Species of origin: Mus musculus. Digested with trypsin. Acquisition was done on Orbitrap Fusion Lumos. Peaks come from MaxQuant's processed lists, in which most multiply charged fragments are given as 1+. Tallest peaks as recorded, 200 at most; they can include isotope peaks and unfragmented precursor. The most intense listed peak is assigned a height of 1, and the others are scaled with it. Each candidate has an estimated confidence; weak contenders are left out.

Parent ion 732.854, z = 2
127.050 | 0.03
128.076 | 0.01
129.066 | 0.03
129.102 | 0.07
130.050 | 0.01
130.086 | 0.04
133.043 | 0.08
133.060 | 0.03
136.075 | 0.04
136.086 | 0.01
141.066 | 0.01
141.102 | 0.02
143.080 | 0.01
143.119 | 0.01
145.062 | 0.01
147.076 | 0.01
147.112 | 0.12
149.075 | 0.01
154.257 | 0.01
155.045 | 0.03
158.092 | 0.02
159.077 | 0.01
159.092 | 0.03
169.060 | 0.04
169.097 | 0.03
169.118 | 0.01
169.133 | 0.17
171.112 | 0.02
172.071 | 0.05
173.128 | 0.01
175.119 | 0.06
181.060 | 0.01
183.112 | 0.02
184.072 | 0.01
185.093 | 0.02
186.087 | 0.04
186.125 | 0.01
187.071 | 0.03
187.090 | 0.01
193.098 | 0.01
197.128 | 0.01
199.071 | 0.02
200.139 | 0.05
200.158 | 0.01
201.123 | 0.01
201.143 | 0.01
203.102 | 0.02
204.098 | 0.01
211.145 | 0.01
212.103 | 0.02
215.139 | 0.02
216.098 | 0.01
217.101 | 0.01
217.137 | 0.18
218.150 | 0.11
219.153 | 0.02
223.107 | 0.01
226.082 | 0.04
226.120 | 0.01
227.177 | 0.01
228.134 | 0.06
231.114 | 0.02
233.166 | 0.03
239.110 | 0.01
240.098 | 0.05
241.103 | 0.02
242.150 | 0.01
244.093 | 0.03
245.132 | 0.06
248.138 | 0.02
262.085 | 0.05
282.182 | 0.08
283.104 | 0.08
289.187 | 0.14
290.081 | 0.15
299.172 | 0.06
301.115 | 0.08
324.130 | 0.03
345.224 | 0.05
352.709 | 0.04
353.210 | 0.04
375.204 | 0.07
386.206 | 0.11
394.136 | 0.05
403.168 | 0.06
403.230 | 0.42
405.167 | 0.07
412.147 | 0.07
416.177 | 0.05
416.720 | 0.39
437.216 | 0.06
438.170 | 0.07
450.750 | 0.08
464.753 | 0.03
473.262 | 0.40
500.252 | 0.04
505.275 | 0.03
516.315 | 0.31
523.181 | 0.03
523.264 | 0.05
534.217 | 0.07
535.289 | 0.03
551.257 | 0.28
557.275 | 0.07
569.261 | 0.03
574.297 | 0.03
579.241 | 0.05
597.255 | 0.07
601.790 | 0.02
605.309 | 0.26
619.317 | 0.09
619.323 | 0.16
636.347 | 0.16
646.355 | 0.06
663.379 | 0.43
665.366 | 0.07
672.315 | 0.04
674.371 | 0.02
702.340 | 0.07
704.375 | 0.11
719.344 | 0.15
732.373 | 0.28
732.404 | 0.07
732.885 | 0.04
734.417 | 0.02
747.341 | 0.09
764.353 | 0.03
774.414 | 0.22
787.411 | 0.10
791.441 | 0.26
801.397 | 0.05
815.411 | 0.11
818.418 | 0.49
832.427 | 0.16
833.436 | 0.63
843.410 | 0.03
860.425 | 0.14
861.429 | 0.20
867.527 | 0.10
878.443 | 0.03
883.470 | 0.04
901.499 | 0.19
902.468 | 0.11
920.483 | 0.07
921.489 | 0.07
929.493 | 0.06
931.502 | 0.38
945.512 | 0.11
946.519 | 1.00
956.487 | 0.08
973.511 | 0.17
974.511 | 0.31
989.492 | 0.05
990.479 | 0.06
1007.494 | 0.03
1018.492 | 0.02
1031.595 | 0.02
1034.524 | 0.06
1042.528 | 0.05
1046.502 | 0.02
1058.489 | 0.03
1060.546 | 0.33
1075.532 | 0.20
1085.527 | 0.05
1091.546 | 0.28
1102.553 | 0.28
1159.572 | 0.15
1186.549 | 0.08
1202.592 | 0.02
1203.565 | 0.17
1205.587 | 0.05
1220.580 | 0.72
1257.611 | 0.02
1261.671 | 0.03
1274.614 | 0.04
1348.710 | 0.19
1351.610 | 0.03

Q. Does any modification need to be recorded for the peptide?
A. Yes. Present: carbamidomethylation on C3.

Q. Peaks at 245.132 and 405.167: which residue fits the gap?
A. It works out to 160.035, which fits cysteine (C) with carbamidomethylation (residue mass 160.031).

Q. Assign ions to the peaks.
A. 133.04 C(cam) immonium | 158.09 y1-NH3 | 175.12 y1 | 217.14 a2 | 245.13 b2 | 345.22 y3 | 403.17 internal C[+57.0215]EI | 405.17 b3 | 601.79 y10-H2O^2 | 605.31 y5 | 704.38 y6 | 801.40 y7-NH3 | 818.42 y7 | 931.50 y8 | 1042.53 y9-H2O | 1060.55 y9 | 1220.58 y10 | 1351.61 y11

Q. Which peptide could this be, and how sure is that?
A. LMC[+57.0215]EINVMEAVR 99%